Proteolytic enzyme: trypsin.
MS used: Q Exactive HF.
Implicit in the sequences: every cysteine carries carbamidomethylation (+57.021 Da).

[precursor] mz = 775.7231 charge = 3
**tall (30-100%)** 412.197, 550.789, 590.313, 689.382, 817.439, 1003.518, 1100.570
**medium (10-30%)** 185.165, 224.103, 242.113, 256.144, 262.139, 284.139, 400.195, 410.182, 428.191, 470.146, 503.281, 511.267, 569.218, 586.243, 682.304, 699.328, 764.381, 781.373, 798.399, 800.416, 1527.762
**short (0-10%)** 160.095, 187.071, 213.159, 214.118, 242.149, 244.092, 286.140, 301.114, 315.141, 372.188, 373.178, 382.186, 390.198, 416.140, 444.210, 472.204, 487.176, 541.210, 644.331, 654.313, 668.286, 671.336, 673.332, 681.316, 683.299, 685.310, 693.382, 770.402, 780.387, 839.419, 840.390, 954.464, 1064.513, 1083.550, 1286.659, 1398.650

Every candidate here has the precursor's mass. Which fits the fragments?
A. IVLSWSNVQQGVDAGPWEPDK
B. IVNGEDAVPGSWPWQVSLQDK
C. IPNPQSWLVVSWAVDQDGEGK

B

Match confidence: 0.99
What each peak is:
185.17 → a2
187.07 → internal GE
213.16 → b2
214.12 → internal VN
224.10 → internal PGS-H2O
242.11 → internal PGS
242.15 → internal LQ
244.09 → internal QD
256.14 → internal WP-CO
262.14 → y2
284.14 → internal WP
286.14 → internal DAV
301.11 → internal NGE
372.19 → y3-H2O
390.20 → y3
412.20 → internal PWQ
416.14 → internal NGED
428.19 → internal PGSW
444.21 → internal SLQD
503.28 → y4
511.27 → internal PWQV
550.79 → y9^2+
590.31 → y5
671.34 → a7
681.32 → b7-H2O
682.30 → b7-NH3
689.38 → y6
699.33 → b7
764.38 → y13^2+
770.40 → a8
780.39 → b8-H2O
781.37 → b8-NH3
798.40 → b8
800.42 → y7-NH3
817.44 → y7
1003.52 → y8
1083.55 → y9-NH3
1100.57 → y9
1286.66 → y10
1527.76 → y13